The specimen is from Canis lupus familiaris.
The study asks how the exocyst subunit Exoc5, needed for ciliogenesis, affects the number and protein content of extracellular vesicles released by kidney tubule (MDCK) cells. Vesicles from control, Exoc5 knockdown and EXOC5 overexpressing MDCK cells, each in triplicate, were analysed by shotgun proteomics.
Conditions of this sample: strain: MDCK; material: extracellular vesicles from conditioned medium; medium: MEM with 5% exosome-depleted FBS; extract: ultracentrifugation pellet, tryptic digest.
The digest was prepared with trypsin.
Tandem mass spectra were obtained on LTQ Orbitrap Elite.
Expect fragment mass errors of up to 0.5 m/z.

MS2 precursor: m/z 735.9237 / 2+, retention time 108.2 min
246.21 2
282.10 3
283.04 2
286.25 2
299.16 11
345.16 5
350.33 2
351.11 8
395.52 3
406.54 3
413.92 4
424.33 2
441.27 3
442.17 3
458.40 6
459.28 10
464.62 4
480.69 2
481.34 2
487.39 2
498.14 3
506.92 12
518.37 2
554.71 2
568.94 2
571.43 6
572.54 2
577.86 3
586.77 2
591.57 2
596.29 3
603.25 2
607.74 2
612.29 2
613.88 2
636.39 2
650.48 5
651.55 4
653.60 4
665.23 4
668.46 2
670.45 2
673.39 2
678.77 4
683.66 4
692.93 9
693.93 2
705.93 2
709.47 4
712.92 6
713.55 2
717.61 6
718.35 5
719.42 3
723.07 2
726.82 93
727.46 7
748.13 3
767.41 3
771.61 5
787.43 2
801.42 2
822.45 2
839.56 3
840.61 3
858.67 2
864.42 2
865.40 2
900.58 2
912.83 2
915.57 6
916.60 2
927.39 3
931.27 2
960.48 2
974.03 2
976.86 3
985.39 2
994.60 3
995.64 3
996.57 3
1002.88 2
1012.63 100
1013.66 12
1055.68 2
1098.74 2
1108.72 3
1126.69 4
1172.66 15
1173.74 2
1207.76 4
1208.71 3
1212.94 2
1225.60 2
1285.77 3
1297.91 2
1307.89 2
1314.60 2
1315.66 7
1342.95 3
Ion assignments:
246.21	y2
345.16	y3
571.43	y5
670.45	y6
771.61	y7
915.57	y9
1012.63	y10
506.92	y10++
1172.66	y11
1285.77	y12
299.16	b3
459.28	b4
801.42	b8
1126.69	b11
1225.60	b12
994.60	y10-H2O
282.10	b3-NH3
442.17	b4-NH3
596.29	b6-NH3
726.82	prec-H2O++
572.54	y5 isotope
916.60	y9 isotope
1013.66	y10 isotope
1173.74	y11 isotope
Best match: QGLC[Carbamidomethyl]PGSTVLLVVK, 0.99
Theoretical neutral mass: 1469.8276 Da
Measured neutral mass: 1469.833 Da
Stretches of unproven order: Q1-G2, G6-S7, V13-K14